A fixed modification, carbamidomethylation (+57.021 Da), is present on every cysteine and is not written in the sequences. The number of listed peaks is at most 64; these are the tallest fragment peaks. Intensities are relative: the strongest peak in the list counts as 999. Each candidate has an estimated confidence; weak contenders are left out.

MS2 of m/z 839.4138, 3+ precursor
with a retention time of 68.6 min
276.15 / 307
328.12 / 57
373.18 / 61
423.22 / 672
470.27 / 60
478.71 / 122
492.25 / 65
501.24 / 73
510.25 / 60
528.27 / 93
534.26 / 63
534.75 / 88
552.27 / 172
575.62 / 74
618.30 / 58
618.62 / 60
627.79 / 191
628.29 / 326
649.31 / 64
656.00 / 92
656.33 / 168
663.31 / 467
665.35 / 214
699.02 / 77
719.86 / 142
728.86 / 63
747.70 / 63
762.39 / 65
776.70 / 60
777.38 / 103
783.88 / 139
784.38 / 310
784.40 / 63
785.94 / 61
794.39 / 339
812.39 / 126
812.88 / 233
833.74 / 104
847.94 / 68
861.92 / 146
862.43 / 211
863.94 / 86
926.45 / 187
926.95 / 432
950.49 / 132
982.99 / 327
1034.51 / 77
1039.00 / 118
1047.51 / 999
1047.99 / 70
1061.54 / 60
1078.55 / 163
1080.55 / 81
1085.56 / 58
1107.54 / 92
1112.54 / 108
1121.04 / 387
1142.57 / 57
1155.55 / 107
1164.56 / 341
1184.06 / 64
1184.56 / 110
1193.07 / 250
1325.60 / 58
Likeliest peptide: SISHYHETLGEALQGVELEFSGL - very high
Modifications: none
Monoisotopic mass: 2515.2231 Da
Error: -1.4 ppm
Share of listed intensity explained: 68%
Backbone bonds with an ion: 13 of 22
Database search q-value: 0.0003
From protein: Transmembrane 9 superfamily member 3 (TM9SF3, Q9HD45)
Position in protein: 72-94
Protein's organism: Homo sapiens
Measured neutral mass: 2515.220 Da
Peptide ends: one end was not made by the enzyme
Fragment ions:
| m/z | ion |
|---|---|
| 1047.51 | b19++ |
| 423.22 | y4 |
| 663.31 | b12++ |
| 1121.04 | b20++ |
| 1164.56 | b21++ |
| 794.39 | y7 |
| 982.99 | b18++ |
| 276.15 | y3 |
| 1193.07 | b22++ |
| 812.88 | b15++ isotope |
| 665.35 | y6 |
| 862.43 | b16++ isotope |
| 627.79 | b11++ |
| 926.45 | b17++ |
| 552.27 | y5 |
| 1078.55 | y10 |
| 861.92 | b16++ |
| 719.86 | b13++ |
| 783.88 | b14++ |
| 950.49 | y9 |
| 812.39 | b15++ |
| 1039.00 | b19-NH3++ |
| 1184.56 | b22-NH3++ |
| 1112.54 | b20-NH3++ |
| 1155.55 | b21-H2O++ |
| 833.74 | precursor-NH3+++ |
| 1107.54 | b10-H2O |
| 534.75 | b9++ |
| 1184.06 | b22-H2O++ |
| 534.26 | y5-H2O |
| 1325.60 | b12 |

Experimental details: This one is from Homo sapiens. Sample details: strain: FreeStyle 293-F; material: cells; treatment: vehicle (DMSO); time: 10 min. Protease for the digest: trypsin.